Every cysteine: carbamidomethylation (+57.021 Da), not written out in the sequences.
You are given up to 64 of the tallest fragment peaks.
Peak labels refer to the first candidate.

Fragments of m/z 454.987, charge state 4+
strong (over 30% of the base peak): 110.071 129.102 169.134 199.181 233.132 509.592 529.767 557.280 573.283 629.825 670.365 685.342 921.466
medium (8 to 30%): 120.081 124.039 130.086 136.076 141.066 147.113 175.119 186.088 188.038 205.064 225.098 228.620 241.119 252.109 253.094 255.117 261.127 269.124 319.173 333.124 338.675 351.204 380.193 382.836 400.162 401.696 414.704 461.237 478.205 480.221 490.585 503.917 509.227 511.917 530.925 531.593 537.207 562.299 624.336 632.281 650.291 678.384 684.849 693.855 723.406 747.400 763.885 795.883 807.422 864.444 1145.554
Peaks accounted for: [(175.119, "y1"), (319.173, "y3"), (228.620, "y4++"), (557.280, "y5"), (670.365, "y6"), (807.422, "y7"), (864.444, "y8"), (921.466, "y9"), (461.237, "y9++"), (529.767, "y10++"), (1145.554, "y11"), (573.283, "y11++"), (629.825, "y12++"), (693.855, "y13++"), (511.917, "y14+++"), (795.883, "y15++"), (530.925, "y15+++"), (684.849, "y13-H2O++"), (685.342, "y13-NH3++"), (763.885, "y15-CH4SO++"), (199.181, "a2"), (205.064, "internal GM(ox)"), (225.098, "internal SH"), (252.109, "internal HGG"), (333.124, "internal GM(ox)Q"), (110.071, "imm H")]
ID: ILGM(ox)QLSHGGHLTHGSR
Posterior probability: 0.99
Molecular formula: C76H125N27O23S
Matched intensity: 51%
Stretches of unproven order: G15-S16

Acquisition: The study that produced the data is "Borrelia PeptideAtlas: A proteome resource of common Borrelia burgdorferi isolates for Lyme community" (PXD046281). The sample was prepared from Borreliella burgdorferi. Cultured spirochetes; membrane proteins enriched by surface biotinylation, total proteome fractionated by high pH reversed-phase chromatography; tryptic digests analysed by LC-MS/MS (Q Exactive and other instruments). Sample details: run type: fraction series; strain: B31-5A4; extract: total proteome, high pH reversed-phase fractionation; fraction: fraction 3.